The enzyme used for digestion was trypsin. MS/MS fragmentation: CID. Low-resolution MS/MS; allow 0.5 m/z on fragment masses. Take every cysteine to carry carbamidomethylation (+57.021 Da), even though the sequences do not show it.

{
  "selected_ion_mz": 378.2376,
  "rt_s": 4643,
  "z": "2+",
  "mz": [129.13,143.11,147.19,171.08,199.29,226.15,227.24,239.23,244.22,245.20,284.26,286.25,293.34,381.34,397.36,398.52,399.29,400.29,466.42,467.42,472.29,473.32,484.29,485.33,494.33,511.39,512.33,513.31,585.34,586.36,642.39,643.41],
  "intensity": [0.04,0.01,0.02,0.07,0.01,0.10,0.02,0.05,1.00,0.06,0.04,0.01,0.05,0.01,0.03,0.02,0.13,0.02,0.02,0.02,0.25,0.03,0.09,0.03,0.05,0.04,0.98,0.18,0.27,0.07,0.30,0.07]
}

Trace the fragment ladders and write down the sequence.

The 2+ precursor ion, m/z 378.2376, has neutral mass 754.461 Da.

For the y series, read from the C-terminus and start from water plus a proton (19.018):
y1 147.19: +128.17 = K/Q
y2 244.22: +97.03 = P
y4 472.29: +228.07 = a gap (could be D + L/I, or E + V, or M + P, or N + N, in either order)
y5 585.34: +113.05 = L/I
y6 642.39: +57.05 = G
Taking the last y ion from MH+ leaves 113.08 = L/I

b-ion series, N-terminus onward, starting at 1.007 (a proton):
b2 171.08: +170.07 = a gap (could be A + V, or G + L/I, in either order)
b3 284.26: +113.18 = L/I
b4 397.36: +113.10 = L/I
b5 512.33: +114.97 = D
Last b -> MH+ - H2O (whole peptide): 225.13 = a gap (could be K/Q + P, in either order)

With a calculated mass of 754.459 Da, LGLLDPK is the matched peptide. The masses do not tell L from I or K from Q, so that choice is not read from the ladders.

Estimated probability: 0.99
Identified fragments: 129.13 (y1-18) | 143.11 (a2) | 147.19 (y1) | 171.08 (b2) | 226.15 (y2-18) | 244.22 (y2) | 284.26 (b3) | 293.34 (y5(2+)) | 397.36 (b4) | 472.29 (y4) | 473.32 (y4 13C) | 484.29 (a5) | 494.33 (b5-18) | 512.33 (b5) | 513.31 (b5 13C) | 585.34 (y5) | 586.36 (y5 13C) | 642.39 (y6) | 643.41 (y6 13C)